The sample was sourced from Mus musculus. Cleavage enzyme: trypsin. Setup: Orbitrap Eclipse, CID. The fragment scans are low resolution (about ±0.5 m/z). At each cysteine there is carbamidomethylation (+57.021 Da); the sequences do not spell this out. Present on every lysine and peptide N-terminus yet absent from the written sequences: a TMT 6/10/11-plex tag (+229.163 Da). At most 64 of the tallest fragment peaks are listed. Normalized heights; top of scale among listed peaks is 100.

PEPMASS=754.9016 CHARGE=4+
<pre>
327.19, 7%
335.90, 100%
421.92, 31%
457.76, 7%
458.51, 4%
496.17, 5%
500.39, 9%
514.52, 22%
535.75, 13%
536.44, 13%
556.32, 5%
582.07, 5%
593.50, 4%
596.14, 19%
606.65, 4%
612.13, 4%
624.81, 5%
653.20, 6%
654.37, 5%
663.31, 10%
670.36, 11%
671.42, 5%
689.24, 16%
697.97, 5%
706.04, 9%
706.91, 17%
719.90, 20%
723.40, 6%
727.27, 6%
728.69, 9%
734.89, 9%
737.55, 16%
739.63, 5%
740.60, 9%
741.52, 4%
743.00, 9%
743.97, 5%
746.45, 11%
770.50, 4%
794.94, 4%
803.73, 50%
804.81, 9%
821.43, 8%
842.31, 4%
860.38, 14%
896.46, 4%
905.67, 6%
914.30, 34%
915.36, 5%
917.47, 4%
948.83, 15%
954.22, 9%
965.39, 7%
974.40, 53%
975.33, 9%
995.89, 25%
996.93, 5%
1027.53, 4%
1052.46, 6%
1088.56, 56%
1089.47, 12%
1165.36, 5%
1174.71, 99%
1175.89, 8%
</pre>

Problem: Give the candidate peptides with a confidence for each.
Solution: RTLGLGSLYGENDLLDLDGDPLRER - 0.99

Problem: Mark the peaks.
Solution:
670.36: y5
335.90: y5++
842.31: y7
421.92: y7++
535.75: y9++
593.50: y10++
914.30: y16++
995.89: y17++
770.50: b5
457.76: b7++
1027.53: b8
514.52: b8++
596.14: b9++
689.24: b11++
803.73: b13++
860.38: b14++
974.40: b16++
1088.56: b18++
556.32: y4-NH3
896.46: b7-H2O
671.42: y5 iso1

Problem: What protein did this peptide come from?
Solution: Rho guanine nucleotide exchange factor 11 (Arhgef11, Q68FM7), residues 463 to 487.

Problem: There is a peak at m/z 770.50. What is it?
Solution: The ion observed at m/z 770.50 is b5. It represents the first 5 residues (RTLGL), charge 1+.

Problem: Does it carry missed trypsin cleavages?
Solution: Yes: after R1 and R23 (2 in all).